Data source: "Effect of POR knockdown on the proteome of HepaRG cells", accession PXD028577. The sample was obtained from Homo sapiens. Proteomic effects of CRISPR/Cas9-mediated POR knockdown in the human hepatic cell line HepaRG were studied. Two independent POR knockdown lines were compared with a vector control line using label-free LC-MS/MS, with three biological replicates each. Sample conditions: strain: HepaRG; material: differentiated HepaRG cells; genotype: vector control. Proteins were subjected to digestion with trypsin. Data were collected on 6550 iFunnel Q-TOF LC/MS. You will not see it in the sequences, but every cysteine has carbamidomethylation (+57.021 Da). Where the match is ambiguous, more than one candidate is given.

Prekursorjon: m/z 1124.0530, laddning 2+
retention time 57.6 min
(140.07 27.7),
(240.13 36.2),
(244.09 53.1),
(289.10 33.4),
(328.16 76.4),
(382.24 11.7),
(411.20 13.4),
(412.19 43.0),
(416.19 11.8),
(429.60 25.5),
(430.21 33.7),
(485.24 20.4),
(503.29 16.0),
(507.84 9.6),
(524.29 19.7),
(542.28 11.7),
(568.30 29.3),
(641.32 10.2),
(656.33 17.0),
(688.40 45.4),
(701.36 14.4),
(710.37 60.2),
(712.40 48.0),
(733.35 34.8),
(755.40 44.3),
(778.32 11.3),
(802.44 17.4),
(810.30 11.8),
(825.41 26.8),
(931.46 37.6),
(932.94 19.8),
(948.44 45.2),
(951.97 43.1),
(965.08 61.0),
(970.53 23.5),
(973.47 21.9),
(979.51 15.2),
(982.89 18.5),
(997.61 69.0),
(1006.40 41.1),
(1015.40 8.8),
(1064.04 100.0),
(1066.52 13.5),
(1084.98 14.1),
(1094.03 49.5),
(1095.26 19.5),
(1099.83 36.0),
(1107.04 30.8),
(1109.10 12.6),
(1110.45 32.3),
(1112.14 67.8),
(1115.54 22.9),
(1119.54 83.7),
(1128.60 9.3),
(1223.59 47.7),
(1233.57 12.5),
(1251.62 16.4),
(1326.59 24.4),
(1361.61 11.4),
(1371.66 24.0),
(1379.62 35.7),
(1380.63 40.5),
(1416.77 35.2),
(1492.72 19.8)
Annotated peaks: 1119.54 y10, 328.16 b4, 755.40 b8, 951.97 y17-NH3++, 1380.63 y12 M+1, 931.46 y8, 1379.62 y12, 1115.54 prec-NH3++, 1492.72 y13, 524.29 b6-H2O, 656.33 b7, 979.51 b10-H2O, 411.20 b5-H2O, 1233.57 y11-NH3, 542.28 b6, 1361.61 y12-H2O
Best candidate: [Carbamyl]-GAGVTLNVLEMTSEDLENALK (very low, 35%) / something unlisted (medium, 65%)
Precursor neutral mass: 2246.091 Da